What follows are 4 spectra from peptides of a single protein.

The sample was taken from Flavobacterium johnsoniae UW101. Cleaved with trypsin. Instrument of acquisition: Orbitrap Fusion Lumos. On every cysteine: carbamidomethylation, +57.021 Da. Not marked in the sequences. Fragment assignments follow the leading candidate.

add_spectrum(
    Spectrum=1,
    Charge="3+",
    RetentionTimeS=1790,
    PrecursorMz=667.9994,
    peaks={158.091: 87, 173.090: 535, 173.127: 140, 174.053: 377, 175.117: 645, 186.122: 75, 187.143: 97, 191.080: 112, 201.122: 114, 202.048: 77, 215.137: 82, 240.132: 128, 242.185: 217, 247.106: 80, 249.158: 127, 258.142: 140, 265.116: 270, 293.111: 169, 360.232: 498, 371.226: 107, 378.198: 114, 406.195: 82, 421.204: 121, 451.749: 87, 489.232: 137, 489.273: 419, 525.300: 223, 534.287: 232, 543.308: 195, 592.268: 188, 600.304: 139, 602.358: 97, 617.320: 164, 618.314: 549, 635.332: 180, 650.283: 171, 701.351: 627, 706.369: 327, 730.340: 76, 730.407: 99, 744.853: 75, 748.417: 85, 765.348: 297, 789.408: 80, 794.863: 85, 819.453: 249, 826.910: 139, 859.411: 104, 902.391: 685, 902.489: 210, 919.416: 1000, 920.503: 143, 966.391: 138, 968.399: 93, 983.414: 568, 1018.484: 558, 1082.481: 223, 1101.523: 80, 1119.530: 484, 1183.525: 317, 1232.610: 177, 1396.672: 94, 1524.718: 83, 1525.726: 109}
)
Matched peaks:
158.091	y1-NH3+
173.090	b2+
173.127	int TV-CO
175.117	y1+
186.122	int GK
187.143	int LT-CO
201.122	int TV
215.137	int LT
240.132	int KE-H2O
242.185	int IK
258.142	int KE
265.116	int EY-CO
293.111	int EY
360.232	y3+
371.226	int IKE
378.198	int YLT
406.195	int EYL
421.204	int KEY
451.749	b8-H2O++
489.273	y4+
525.300	b5-H2O+
534.287	int IKEY
543.308	b5+
592.268	y9++
600.304	y5-H2O+
618.314	y5+
701.351	y6-CH4SO+
706.369	b6+
730.340	y11++
765.348	y6+
794.863	y12++
819.453	b7+
902.489	b8-H2O+
919.416	y7-CH4SO+
920.503	b8+
966.391	y7-NH3+
983.414	y7+
1018.484	y8-CH4SO+
1082.481	y8+
1119.530	y9-CH4SO+
1183.525	y9+
1232.610	y10-CH4SO+
1524.718	y12-CH4SO+
1525.726	y12-CH4SO+ 13C
Interpretation: TAIKEYLTVW[Dioxidation]M[Oxidation]EEGKR (confidence 90%)

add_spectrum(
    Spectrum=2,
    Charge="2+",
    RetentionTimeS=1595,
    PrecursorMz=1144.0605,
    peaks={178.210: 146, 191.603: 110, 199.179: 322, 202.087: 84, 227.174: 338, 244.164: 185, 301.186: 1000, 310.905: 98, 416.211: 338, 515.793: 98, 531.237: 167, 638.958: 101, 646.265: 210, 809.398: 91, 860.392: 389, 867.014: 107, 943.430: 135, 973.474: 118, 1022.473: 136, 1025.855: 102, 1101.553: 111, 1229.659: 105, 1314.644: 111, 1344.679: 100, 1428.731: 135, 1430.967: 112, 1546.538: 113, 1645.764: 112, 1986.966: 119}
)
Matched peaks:
199.179	a2+
227.174	b2+
244.164	y2+
301.186	y3+
416.211	y4+
531.237	y5+
646.265	y6+
809.398	y15++
860.392	y8+
943.430	b9+
973.474	y9+
1022.473	b19++
1229.659	y11+
1314.644	b12+
1344.679	y12+
Interpretation: LLAQEDTDGDKKITIDDN[Deamidated]GPK (confidence 98%)

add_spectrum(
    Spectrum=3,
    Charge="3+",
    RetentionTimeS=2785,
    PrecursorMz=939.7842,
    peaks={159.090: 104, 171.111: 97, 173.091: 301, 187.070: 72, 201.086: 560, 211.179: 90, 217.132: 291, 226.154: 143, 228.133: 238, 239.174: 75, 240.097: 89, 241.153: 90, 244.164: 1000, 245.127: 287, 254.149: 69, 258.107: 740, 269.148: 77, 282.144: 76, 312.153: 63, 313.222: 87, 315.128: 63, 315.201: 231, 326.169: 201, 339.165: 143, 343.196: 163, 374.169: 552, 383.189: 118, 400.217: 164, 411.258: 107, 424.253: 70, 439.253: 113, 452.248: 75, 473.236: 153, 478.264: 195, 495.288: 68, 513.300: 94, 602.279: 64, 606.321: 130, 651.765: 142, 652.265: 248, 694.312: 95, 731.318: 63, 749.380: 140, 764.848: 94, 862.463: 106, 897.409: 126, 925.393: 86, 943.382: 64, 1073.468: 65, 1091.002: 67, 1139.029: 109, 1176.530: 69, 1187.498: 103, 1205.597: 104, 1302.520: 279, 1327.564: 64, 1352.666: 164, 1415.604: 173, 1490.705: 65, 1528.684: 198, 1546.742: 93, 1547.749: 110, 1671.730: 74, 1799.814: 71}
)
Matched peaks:
173.091	a2+
201.086	b2+
226.154	y2-H2O+
228.133	int GIG
240.097	b3-H2O+
244.164	y2+
258.107	b3+
315.201	y3+
374.169	int PFE
473.236	int PFEV
478.264	y4+
602.279	int PFEVE
606.321	y5+
731.318	int PFEVEE
749.380	y6+
862.463	y7+
1139.029	y19++
1205.597	y10+
1352.666	y11+
1546.742	y13+
1547.749	y13+ 13C
Interpretation: AEGIGLPFEVEEGHFDDILE[Methyl]QYAPK (confidence 90%)

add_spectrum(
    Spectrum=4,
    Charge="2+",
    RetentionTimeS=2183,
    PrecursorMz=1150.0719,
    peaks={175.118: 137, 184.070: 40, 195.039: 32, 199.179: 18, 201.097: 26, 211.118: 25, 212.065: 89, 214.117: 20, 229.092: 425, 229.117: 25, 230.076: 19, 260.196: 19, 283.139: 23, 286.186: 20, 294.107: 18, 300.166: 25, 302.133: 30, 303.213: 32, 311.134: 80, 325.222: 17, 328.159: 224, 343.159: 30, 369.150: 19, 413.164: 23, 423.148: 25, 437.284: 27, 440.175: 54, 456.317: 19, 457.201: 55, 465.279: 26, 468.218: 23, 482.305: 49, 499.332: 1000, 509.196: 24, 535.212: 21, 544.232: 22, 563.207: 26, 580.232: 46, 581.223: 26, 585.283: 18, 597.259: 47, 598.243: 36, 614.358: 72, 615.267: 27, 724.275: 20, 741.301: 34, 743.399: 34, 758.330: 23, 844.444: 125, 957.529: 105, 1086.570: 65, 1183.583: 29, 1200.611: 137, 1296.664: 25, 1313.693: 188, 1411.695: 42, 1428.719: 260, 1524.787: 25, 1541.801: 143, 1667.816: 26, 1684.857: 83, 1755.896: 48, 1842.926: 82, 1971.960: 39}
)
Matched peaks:
175.118	y1+
201.097	a2+
212.065	b2-NH3+
214.117	int NV
229.092	b2+
229.117	int VE
286.186	y2-NH3+
300.166	a3+
302.133	int SAE[Methyl]
303.213	y2+
311.134	b3-NH3+
325.222	int PVK
328.159	b3+
343.159	int NVE
440.175	b4-NH3+
457.201	b4+
482.305	y4-NH3+
499.332	y4+
544.232	b5+
597.259	b6-H2O+
598.243	b6-NH3+
614.358	y5+
615.267	b6+
741.301	b7-NH3+
743.399	y6+
758.330	b7+
844.444	y7+
957.529	y8+
1086.570	y9+
1183.583	y10-NH3+
1200.611	y10+
1296.664	y11-NH3+
1313.693	y11+
1411.695	y12-NH3+
1428.719	y12+
1524.787	y13-NH3+
1541.801	y13+
1684.857	y14+
1755.896	y15+
1842.926	y16+
1971.960	y17+
Interpretation: NNVESAE[Methyl]IDLNEITEDPVKR (confidence 90%)

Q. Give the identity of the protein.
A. Candidate alpha,alpha-trehalase Glycoside hydrolase family 37 (Fjoh_1262, A5FKH1).

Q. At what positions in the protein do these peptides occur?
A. LLAQEDTDGDKKITIDDNGPK (14-34), NNVESAEIDLNEITEDPVKR (67-86), TAIKEYLTVWMEEGKR (276-291), AEGIGLPFEVEEGHFDDILEQYAPK (302-326).

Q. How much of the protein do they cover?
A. Coverage 13% (82/621 residues).